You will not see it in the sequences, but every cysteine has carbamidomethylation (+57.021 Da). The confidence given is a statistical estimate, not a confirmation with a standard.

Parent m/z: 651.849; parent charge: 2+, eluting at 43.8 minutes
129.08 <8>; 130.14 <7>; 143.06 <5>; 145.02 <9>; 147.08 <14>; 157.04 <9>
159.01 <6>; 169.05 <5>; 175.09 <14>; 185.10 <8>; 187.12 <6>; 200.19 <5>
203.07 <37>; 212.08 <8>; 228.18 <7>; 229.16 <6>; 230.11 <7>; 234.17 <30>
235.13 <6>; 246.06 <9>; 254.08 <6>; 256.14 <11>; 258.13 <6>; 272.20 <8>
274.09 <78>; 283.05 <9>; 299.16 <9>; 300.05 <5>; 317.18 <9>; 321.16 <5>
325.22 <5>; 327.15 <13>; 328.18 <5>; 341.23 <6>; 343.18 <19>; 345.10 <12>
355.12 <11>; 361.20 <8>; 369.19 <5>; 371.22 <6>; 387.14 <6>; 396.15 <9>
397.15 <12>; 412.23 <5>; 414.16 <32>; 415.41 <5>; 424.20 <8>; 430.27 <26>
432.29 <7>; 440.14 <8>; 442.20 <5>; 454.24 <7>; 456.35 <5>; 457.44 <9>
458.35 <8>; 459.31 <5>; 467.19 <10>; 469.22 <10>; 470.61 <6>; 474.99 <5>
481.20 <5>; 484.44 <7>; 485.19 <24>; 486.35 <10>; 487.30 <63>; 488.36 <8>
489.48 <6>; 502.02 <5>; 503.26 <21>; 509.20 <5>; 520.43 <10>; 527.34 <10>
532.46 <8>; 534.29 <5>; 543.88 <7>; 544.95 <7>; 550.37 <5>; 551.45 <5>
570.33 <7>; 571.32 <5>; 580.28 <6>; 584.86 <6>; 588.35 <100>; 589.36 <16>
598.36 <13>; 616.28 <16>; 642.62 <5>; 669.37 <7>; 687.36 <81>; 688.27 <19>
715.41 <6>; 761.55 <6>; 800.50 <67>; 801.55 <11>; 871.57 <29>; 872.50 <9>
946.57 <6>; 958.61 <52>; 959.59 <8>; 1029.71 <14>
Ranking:
#1 SDAASALVTGPVSK, 0.99
Mods: none | Elemental formula: C55H95N15O21 | Intensity explained: 67% | Bond coverage: 11 of 13 | Protein match: 4-hydroxythreonine-4-phosphate dehydrogenase (pdxA, A0ABU5LL29) | Protein positions: 106-119 | Neutral mass: 1301.683 Da
Fragment matches: y1 +K (147.08); y2 +S (234.17); y4 +PV (430.27); y5 +G (487.30); y6 +T (588.35); y7 +V (687.36); y8 +L (800.50); y9 +A (871.57); y10 +S (958.61); y11 +A (1029.71); b2 +SD (203.07); b3 +A (274.09); b4 +A (345.10); b5 +S (432.29); b6 +A (503.26); b7 +L (616.28); b8 +V (715.41); y1-H2O (129.08); y4-H2O (412.23); y6-H2O (570.33); y7-H2O (669.37); b2-H2O (185.10); b3-H2O (256.14); b4-H2O (327.15); b5-H2O (414.16); b6-H2O (485.19); b7-H2O (598.36); a2 (175.09); a3 (246.06); a4 (317.18); b6-H2O iso1 (486.35); y5 iso1 (488.36); y6 iso1 (589.36); y7 iso1 (688.27); y8 iso1 (801.55); y9 iso1 (872.50); y10 iso1 (959.59)

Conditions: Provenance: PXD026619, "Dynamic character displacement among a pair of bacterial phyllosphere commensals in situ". Species in the dataset: Rhizobium sp. Leaf68 and Sphingomonas sp. Leaf257. Enzyme: trypsin. Recorded with HCD fragmentation (instrument: Orbitrap Fusion). MS2 resolution: low (0.5 m/z tolerance).